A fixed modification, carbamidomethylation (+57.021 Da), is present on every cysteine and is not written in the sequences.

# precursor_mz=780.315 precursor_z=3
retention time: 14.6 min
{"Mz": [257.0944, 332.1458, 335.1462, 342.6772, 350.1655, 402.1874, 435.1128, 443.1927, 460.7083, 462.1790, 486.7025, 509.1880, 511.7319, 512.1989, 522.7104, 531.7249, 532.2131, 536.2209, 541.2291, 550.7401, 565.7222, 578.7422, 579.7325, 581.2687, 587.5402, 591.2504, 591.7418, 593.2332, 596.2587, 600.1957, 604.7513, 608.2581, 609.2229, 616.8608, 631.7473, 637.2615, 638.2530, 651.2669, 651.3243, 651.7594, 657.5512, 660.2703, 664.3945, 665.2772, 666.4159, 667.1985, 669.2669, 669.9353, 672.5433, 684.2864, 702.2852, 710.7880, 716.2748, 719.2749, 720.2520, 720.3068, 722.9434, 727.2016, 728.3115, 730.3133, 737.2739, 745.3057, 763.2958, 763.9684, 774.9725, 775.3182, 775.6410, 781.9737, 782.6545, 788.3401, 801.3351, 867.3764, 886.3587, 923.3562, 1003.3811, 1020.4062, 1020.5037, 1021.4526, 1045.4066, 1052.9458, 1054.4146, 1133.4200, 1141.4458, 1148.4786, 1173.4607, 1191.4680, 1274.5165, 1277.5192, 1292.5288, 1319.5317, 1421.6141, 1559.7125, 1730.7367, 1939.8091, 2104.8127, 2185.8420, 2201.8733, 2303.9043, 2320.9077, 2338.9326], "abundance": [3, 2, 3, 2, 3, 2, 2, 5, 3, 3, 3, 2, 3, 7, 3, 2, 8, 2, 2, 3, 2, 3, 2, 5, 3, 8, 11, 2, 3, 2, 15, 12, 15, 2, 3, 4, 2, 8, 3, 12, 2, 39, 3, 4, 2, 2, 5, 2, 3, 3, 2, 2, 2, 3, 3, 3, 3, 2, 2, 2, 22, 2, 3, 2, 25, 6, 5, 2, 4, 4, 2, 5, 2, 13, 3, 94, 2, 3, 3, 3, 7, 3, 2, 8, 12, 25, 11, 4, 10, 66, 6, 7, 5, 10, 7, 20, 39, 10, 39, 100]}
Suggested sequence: HPNCVHGTCQQPWQCNCR
Chance of being right: 99%
Share of listed intensity explained: 59%; Bond coverage: 12 of 17; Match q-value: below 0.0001; Protein: Delta-like protein (LOC116053305, A0A8D0CUQ9); Precursor neutral mass: 2337.923 Da; Residues whose order the peaks leave open: N3-C4, G7-C9, C15-N16, C17-R18
Annotation:
  335.1462 y2
  609.2229 y4
  737.2739 y5
  923.3562 y6
  462.1790 y6^2
  1020.4062 y7
  1148.4786 y8
  2104.8127 y16
  2201.8733 y17
  509.1880 b4
  608.2581 b5
  745.3057 b6
  532.2131 b9^2
  1191.4680 b10
  1319.5317 b11
  660.2703 b11^2
  1730.7367 b14
  720.2520 y5-17
  1003.3811 y7-17
  886.3587 b8-17
  443.1927 b8-18^2
  1045.4066 b9-18
  1173.4607 b10-18
  651.2669 b11-18^2
  651.7594 b11-17^2
  2338.9326 parent
  665.2772 PNCVHG internal

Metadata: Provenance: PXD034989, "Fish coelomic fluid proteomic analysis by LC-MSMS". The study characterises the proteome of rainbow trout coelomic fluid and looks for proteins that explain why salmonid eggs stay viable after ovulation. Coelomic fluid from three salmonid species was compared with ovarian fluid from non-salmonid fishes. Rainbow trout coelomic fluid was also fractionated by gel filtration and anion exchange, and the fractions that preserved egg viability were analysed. Digestion protease: trypsin. Instrument of acquisition: timsTOF Pro.